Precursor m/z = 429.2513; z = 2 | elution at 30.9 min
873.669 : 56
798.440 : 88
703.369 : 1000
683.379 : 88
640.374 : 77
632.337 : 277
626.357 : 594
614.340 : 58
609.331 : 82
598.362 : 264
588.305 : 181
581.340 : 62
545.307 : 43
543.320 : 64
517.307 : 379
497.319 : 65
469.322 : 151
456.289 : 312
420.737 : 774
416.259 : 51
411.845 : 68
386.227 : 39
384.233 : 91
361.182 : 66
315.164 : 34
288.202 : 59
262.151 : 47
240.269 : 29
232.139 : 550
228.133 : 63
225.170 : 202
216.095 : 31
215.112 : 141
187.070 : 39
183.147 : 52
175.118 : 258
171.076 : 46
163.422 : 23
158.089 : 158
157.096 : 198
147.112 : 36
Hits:
1) RLNLEGR [confident]
Error: +0.2 ppm
Cleavages seen: 5 of 6
Residues the ladder does not order: R1-L2
Assignments: 158.089 is y1-NH3, 175.118 is y1, 187.070 is int EG, 215.112 is y2-NH3, 228.133 is int LN, 232.139 is y2, 361.182 is y3, 384.233 is b3, 420.737 is parent-NH3^2+, 469.322 is a4, 497.319 is b4, 588.305 is y5, 598.362 is a5, 609.331 is b5-NH3, 626.357 is b5, 683.379 is b6

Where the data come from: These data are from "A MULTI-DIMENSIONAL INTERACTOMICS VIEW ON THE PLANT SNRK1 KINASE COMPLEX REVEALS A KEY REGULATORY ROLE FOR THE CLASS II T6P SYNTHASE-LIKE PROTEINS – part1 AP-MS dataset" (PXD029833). Taxonomy: Arabidopsis thaliana. Digestion was done with trypsin.